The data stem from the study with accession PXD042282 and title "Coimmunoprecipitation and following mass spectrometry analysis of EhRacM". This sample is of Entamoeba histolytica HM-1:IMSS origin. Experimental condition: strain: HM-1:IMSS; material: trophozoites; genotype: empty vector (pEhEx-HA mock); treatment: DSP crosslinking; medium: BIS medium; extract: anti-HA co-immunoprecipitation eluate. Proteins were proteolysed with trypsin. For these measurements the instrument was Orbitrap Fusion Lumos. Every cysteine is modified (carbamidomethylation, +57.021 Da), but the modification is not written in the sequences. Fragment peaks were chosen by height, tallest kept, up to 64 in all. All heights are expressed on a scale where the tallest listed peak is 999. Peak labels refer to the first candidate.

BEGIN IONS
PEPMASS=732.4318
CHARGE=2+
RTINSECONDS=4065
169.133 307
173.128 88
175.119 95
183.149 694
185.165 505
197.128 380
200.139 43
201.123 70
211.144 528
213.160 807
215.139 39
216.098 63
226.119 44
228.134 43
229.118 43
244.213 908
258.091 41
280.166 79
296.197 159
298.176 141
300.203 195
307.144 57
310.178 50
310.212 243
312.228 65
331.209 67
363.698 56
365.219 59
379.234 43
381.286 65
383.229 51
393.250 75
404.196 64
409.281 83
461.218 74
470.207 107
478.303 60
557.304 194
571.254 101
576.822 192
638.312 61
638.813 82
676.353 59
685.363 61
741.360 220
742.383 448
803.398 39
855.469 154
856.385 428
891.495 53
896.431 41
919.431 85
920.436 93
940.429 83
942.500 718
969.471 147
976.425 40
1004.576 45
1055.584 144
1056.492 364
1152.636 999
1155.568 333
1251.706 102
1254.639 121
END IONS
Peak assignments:
y1 +R	175.119
y3 +GV	331.209
y5 +PE	557.304
y6 +Q	685.363
y7 +G	742.383
y8 +I	855.469
y9 +S	942.500
y10 +I	1055.584
y11 +P	1152.636
y11(2+)	576.822
y12 +V	1251.706
b2 +IV	213.160
b3 +V	312.228
b4 +P	409.281
a2	185.165
a4	381.286
internal-PIS-H2O	280.166
internal-VVP	296.197
internal-PIS	298.176
internal-VPI	310.212
Best hit: IVVPISIGQPEGVR
Chance of being right: 99%
Modifications: none | Calculated monoisotopic mass: 1462.8508 Da | Share of listed intensity explained: 45% | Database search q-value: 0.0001 | Protein match: Chaperone DnaJ C-terminal domain-containing protein (EHI_121060, C4M7R0) | Species: Entamoeba histolytica | Precursor neutral mass: 1462.849 Da